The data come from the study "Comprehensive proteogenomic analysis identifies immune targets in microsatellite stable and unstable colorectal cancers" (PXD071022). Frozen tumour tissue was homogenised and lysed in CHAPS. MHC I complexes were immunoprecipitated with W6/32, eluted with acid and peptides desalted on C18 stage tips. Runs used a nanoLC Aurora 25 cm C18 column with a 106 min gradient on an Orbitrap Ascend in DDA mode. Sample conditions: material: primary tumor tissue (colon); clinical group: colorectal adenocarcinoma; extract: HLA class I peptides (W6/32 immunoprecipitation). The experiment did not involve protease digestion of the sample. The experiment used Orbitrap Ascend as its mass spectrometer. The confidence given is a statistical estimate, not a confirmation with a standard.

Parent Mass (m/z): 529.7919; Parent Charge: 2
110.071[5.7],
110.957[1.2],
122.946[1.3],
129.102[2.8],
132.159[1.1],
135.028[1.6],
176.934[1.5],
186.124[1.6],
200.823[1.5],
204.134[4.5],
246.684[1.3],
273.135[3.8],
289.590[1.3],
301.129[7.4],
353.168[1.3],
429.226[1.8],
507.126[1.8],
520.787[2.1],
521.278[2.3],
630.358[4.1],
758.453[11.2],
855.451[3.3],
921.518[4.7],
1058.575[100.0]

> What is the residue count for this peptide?
Peptide length = 9 residues.

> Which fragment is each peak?
204.134 y2 +GK, 630.358 y6, 758.453 y7 +K, 921.518 y8 +Y, 301.129 b2 +HY, 429.226 b3 +K, 855.451 b7, 129.102 y1-H2O, 186.124 y2-H2O, 273.135 a2, 520.787 p-H2O²⁺, 521.278 p-NH3²⁺, 1058.575 p, 110.071 imm. H

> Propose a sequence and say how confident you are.
HYKGQQIGK (0.99)

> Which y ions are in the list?
y2, y6, y7 and y8.

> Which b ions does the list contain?
b2, b3 and b7.

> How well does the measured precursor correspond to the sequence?
Taking 529.7907 as the calculated m/z, the error equals +2.2 ppm.

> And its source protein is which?
Ribosomal protein uL24-like (RPL26L1, Q9UNX3), residues 61 to 69; the same sequence is also encoded elsewhere (other genes: 1).